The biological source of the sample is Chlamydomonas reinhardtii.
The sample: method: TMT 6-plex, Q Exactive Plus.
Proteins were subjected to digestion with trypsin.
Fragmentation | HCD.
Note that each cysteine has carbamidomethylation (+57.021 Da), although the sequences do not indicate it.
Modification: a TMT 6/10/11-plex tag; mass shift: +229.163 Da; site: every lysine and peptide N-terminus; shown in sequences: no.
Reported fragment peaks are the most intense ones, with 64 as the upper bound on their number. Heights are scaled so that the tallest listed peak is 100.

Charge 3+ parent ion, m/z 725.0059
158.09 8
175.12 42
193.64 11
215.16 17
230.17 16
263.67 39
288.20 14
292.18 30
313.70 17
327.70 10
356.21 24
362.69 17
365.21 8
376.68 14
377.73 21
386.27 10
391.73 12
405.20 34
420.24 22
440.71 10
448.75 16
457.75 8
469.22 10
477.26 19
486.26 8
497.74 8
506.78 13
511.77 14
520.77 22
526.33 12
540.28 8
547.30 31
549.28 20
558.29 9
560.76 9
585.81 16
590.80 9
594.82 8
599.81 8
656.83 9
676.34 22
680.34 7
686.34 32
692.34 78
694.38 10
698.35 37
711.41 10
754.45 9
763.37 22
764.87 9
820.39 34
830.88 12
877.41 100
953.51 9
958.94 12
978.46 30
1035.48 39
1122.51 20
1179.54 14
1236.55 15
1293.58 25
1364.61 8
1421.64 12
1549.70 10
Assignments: y1-NH3 (158.09), y1 (175.12), b1++ (193.64), intact tag (230.17), b3-H3PO4++ (263.67), y2 (288.20), b4-H3PO4++ (292.18), b5-H3PO4++ (327.70), b6-H3PO4++ (356.21), b5++ (376.68), b1 (386.27), b7-H3PO4++ (391.73), b6++ (405.20), b8-H3PO4++ (420.24), b7++ (440.71), b9-H3PO4++ (448.75), b8++ (469.22), b10-H3PO4++ (477.26), b9++ (497.74), b11-H3PO4++ (520.77), b3-H3PO4 (526.33), y4 (547.30), b12-H3PO4++ (549.28), b11-H2O++ (560.76), b13-H3PO4++ (599.81), b15-H3PO4++ (656.83), y5 (676.34), p-H3PO4+++ (692.34), b6-H3PO4 (711.41), y6 (763.37), b17-H3PO4++ (764.87), y7 (820.39), y8 (877.41), b10-H3PO4 (953.51), y9 (978.46), y10 (1035.48), y11 (1122.51), y12 (1179.54), y13 (1236.55), y14 (1293.58), y15 (1364.61), y16 (1421.64), y18 (1549.70)
Call: RAS(+79.97)GAGAGGGSGTGGSECVLR
Match confidence: secure, 99%
Molecular formula: C79[13C]4H143N29[15N]O34PS
Calculated mass: 2171.9946 Da
Precursor mass error: +0.6 ppm
Bond coverage: 17 of 20
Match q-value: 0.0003
From protein: C2 domain-containing protein (CHLRE_06g254850v5, A0A2K3DM86)
Location: 224-244
Protein's organism: Chlamydomonas reinhardtii
Neutral mass: 2171.996 Da
Order not fixed by the main ion series: A2-S3, G4-A5, C18-V19